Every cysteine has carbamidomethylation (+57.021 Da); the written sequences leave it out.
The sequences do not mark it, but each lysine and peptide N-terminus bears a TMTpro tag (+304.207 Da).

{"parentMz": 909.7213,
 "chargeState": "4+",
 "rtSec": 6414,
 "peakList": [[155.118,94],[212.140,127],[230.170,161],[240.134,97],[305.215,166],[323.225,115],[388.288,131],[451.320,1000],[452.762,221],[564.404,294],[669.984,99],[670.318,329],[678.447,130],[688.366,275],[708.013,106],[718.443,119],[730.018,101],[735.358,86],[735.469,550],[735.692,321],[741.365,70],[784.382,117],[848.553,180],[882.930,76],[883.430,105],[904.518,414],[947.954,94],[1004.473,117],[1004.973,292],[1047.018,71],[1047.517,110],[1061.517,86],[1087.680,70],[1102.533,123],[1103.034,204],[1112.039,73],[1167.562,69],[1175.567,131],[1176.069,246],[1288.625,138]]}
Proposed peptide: RITNDAREDEMEENLTQVGS(ph)ILGNLK picked at isotope +2, 75%; alternatively RITNDAREDEMEENLT(ph)QVGSILGNLK picked at isotope +2, 5%; alternatively RITNDAREDEMEEN(deam)LTQVGS(ph)ILGNLK picked at isotope +1, 5%
Taxon: Mus musculus
Measured neutral mass: 3634.856 Da (M+2 peak)
Assignments under the best match:
ion	m/z
intact tag	305.215
y1	451.320
b5++	452.762
y2	564.404
b14+++	669.984
b14+++ isotope	670.318
y3	678.447
b9++	688.366
y4-NH3	718.443
y4	735.469
b16+++	741.365
y5	848.553
b12++	882.930
b12++ isotope	883.430
b5	904.518
b14++	1004.473
b14++ isotope	1004.973
y8-H3PO4	1087.680
b16-H2O++	1102.533
b16-NH3++	1103.034
b17++	1175.567
b17++ isotope	1176.069

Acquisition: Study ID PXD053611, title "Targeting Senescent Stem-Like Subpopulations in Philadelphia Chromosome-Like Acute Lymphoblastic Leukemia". The sample was prepared from Mus musculus. The sample: run type: fraction series; material: leukemia cells from xenograft; health: CRLF2-rearranged Ph-like B-cell acute lymphoblastic leukemia; treatment: ruxolitinib in vivo; extract: TiO2 phosphopeptide enrichment; mixed channels: ruxolitinib 0, 3, 7, 28, 56 days in two xenograft models; fraction: 16. Enzyme: trypsin. Mass spectrometer Q Exactive HF, fragmentation HCD.